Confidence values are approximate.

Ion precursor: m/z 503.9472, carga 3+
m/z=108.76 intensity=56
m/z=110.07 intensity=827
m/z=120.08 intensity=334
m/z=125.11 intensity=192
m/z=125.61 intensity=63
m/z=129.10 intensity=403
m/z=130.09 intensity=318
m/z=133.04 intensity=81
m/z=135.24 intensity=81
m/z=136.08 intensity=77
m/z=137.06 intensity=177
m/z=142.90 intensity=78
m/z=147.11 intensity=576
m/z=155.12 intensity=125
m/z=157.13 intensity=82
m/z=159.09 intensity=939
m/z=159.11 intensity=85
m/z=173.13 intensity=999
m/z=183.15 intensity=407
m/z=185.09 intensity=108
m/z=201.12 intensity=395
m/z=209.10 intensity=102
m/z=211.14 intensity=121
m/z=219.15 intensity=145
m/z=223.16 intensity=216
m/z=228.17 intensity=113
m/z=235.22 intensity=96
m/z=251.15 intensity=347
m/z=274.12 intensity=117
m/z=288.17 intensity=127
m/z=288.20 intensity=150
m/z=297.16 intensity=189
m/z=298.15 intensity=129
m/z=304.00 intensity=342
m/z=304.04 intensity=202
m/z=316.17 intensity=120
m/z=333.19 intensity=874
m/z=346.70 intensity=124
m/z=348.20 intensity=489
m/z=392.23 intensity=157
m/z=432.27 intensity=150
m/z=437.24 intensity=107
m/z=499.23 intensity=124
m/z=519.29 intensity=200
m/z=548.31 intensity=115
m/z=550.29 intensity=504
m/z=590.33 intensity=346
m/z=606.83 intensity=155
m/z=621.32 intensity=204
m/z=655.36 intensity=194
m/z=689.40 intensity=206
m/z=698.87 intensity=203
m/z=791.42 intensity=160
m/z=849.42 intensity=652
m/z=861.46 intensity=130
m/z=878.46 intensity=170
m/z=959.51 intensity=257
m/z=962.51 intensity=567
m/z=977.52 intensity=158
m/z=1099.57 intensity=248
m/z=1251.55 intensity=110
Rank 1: LSPLHIC[Carbamidomethyl]VASVWK (99%)
Calculated monoisotopic mass: 1508.8174 Da | Explained intensity: 72% | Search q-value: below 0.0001 | From protein: Molybdopterin biosynthesis protein (HCBAA847_0547, A0AAI8MLF9) | Protein's organism: Helicobacter cinaedi | Measured neutral mass: 1508.820 Da | Residues whose order the peaks leave open: none
Annotated peaks:
m/z=108.76 intensity=56 ion=n/a
m/z=110.07 intensity=827 ion=imm. H
m/z=120.08 intensity=334 ion=n/a
m/z=125.11 intensity=192 ion=n/a
m/z=125.61 intensity=63 ion=n/a
m/z=129.10 intensity=403 ion=y1-H2O
m/z=130.09 intensity=318 ion=y1-NH3
m/z=133.04 intensity=81 ion=imm. C(cam)
m/z=135.24 intensity=81 ion=n/a
m/z=136.08 intensity=77 ion=n/a
m/z=137.06 intensity=177 ion=n/a
m/z=142.90 intensity=78 ion=n/a
m/z=147.11 intensity=576 ion=y1
m/z=155.12 intensity=125 ion=n/a
m/z=157.13 intensity=82 ion=n/a
m/z=159.09 intensity=939 ion=imm. W
m/z=159.11 intensity=85 ion=n/a
m/z=173.13 intensity=999 ion=a2
m/z=183.15 intensity=407 ion=int(PL-CO)
m/z=185.09 intensity=108 ion=int(SP)
m/z=201.12 intensity=395 ion=b2
m/z=209.10 intensity=102 ion=n/a
m/z=211.14 intensity=121 ion=int(PL)
m/z=219.15 intensity=145 ion=n/a
m/z=223.16 intensity=216 ion=int(LH-CO)
m/z=228.17 intensity=113 ion=n/a
m/z=235.22 intensity=96 ion=n/a
m/z=251.15 intensity=347 ion=int(LH)
m/z=274.12 intensity=117 ion=int(IC[Carbamidomethyl])
m/z=288.17 intensity=127 ion=n/a
m/z=288.20 intensity=150 ion=n/a
m/z=297.16 intensity=189 ion=n/a
m/z=298.15 intensity=129 ion=n/a
m/z=304.00 intensity=342 ion=n/a
m/z=304.04 intensity=202 ion=n/a
m/z=316.17 intensity=120 ion=y2-NH3
m/z=333.19 intensity=874 ion=y2
m/z=346.70 intensity=124 ion=n/a
m/z=348.20 intensity=489 ion=int(PLH)
m/z=392.23 intensity=157 ion=n/a
m/z=432.27 intensity=150 ion=y3
m/z=437.24 intensity=107 ion=y11³⁺
m/z=499.23 intensity=124 ion=n/a
m/z=519.29 intensity=200 ion=y4
m/z=548.31 intensity=115 ion=b5
m/z=550.29 intensity=504 ion=y9²⁺
m/z=590.33 intensity=346 ion=y5
m/z=606.83 intensity=155 ion=y10²⁺
m/z=621.32 intensity=204 ion=int(PLHIC[Carbamidomethyl])
m/z=655.36 intensity=194 ion=y11²⁺
m/z=689.40 intensity=206 ion=y6
m/z=698.87 intensity=203 ion=y12²⁺
m/z=791.42 intensity=160 ion=n/a
m/z=849.42 intensity=652 ion=y7
m/z=861.46 intensity=130 ion=n/a
m/z=878.46 intensity=170 ion=n/a
m/z=959.51 intensity=257 ion=n/a
m/z=962.51 intensity=567 ion=y8
m/z=977.52 intensity=158 ion=n/a
m/z=1099.57 intensity=248 ion=y9
m/z=1251.55 intensity=110 ion=n/a

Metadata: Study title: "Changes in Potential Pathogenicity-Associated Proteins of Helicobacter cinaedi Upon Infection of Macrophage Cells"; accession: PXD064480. The sample was taken from Helicobacter cinaedi CCUG 18818 = ATCC BAA-847. Experimental condition: strain: ATCC BAA-847. Enzymatic digestion was performed using trypsin. Run on Q Exactive HF.